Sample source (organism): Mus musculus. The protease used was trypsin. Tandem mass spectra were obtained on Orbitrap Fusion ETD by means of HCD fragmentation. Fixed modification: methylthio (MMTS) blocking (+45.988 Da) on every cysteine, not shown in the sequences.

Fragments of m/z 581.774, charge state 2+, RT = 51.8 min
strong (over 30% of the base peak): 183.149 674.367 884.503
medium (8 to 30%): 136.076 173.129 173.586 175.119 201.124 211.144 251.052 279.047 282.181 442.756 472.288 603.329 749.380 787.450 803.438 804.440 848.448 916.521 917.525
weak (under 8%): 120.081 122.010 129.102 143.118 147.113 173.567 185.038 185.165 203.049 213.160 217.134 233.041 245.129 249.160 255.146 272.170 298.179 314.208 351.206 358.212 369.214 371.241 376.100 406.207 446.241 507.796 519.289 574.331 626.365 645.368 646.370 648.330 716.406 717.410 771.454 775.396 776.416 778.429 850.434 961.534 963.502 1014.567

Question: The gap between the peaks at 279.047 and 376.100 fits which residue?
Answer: The peaks are 97.053 apart, matching proline (P) with residue mass 97.053.

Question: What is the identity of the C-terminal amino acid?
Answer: Arginine (R).

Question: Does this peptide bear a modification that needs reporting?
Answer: No, none.

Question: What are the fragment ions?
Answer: 175.119 [y1], 272.170 [y2], 371.241 [y3], 472.288 [y4], 603.329 [y5], 674.367 [y6], 787.450 [y7], 884.503 [y8], 442.756 [y8++], 279.047 [b2], 376.100 [b3], 255.146 [y2-NH3], 122.010 [a1], 251.052 [a2], 173.129 [int(TV-CO)], 183.149 [int(PI-CO)], 201.124 [int(TV)], 211.144 [int(PI)], 282.181 [int(PIA)], 298.179 [int(TVP)]

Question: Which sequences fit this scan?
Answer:
  CEPIAMTVPR, probability 99%

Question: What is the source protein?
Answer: Coronin-1A (Coro1a, O89053), residues 345 to 354.

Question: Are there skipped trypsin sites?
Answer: No missed cleavages.

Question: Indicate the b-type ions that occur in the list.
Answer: b2 and b3.

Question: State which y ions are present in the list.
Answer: y1, y2, y3, y4, y5, y6, y7 and y8.